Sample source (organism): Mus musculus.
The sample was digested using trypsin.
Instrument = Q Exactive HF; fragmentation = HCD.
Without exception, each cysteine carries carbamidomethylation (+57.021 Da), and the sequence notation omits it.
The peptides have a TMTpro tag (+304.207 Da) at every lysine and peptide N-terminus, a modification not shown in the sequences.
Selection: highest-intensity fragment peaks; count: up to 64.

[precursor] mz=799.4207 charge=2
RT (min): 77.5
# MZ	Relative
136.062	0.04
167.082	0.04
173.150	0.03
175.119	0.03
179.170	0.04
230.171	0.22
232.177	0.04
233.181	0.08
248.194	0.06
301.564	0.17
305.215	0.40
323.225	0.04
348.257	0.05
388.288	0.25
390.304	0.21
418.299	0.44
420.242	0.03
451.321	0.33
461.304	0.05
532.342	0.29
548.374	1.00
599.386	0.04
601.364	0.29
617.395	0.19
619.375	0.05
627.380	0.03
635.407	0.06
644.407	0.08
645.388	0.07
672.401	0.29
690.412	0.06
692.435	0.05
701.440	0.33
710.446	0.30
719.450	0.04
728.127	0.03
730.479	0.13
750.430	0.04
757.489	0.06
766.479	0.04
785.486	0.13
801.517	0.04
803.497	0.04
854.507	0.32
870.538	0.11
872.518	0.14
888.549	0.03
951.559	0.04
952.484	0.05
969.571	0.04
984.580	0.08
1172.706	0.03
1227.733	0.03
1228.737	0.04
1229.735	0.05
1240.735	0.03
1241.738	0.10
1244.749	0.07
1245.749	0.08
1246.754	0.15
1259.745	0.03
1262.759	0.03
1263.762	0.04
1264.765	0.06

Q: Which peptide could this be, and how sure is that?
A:
1. LNS(ph)ALS(ph)PK (secure, 99%)

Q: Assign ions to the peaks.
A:
intact tag 305.22
a1 390.30
b1 418.30
y1 451.32
b2 532.34
y2 548.37
b3-H3PO4 601.36
y3-H3PO4 617.40
b4-H3PO4 672.40
y4-H3PO4 730.48
parent-H3PO4²⁺ 750.43
b5-H3PO4 785.49
y5-H3PO4 801.52
b6-H3PO4 952.48

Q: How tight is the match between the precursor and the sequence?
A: The error is +5.9 ppm, given a calculated m/z of 799.4160.

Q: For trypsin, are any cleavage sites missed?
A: None present.

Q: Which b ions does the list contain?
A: b1 and b2.

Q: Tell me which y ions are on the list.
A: y1 and y2.